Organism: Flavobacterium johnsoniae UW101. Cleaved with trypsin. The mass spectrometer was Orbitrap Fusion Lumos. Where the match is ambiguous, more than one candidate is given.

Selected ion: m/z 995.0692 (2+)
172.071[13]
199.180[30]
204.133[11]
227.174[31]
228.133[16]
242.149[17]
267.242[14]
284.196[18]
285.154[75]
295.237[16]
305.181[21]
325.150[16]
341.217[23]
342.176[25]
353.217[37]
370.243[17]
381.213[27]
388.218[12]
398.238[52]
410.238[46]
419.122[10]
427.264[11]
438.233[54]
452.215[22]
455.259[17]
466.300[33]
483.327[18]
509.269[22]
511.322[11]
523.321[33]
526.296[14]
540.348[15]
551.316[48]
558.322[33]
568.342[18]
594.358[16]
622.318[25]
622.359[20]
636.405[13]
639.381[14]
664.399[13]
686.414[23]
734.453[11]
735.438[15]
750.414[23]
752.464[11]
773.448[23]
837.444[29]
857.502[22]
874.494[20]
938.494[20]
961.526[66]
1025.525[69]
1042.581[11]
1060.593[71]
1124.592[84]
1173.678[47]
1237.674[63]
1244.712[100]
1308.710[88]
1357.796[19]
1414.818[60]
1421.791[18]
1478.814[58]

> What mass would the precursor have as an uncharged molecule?
Taking the proton mass 1.00728 off the m/z and then multiplying by 2 gives 1988.124 Da.

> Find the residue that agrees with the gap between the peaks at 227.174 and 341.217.
With a residue mass of 114.043, asparagine (N) matches the gap of 114.043.

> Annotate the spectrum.
y2+ +GK (204.133) | y3+ +T (305.181) | y4+ +M(ox) (452.215) | y6+ +GL (622.318) | y7+ +K (750.414) | y8+ +S (837.444) | y9+ +T (938.494) | y10+ +S (1025.525) | y11+ +V (1124.592) | y12+ +I (1237.674) | y13+ +A (1308.710) | y14+ +I (1421.791) | y15+ +G (1478.814) | b2+ +IL (227.174) | b3+ +N (341.217) | b4+ +G (398.238) | b5+ +L (511.322) | b6+ +G (568.342) | b8+ +IA (752.464) | y4-CH4SO+ (388.218) | y6-CH4SO+ (558.322) | y7-CH4SO+ (686.414) | y8-CH4SO+ (773.448) | y9-CH4SO+ (874.494) | y10-CH4SO+ (961.526) | y11-CH4SO+ (1060.593) | y12-CH4SO+ (1173.678) | y13-CH4SO+ (1244.712) | y14-CH4SO+ (1357.796) | y15-CH4SO+ (1414.818) | b4-NH3+ (381.213) | b6-NH3+ (551.316) | b7-NH3+ (664.399) | b8-H2O+ (734.453) | b8-NH3+ (735.438) | a2+ (199.180) | a4+ (370.243) | a5+ (483.327) | a6+ (540.348) | int NG (172.071) | int LN (228.133) | int GIA (242.149) | int LGI (284.196) | int LNG (285.154) | int NGLG (342.176)

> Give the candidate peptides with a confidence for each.
#1 ILNGLGIAIVSTSKGLM(ox)TGK [0.99]

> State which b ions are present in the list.
b2, b3, b4, b5, b6 and b8.

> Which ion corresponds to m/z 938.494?
m/z 938.494 is assigned as y9+, that is, the last 9 residues (TSKGLMTGK), charge 1+.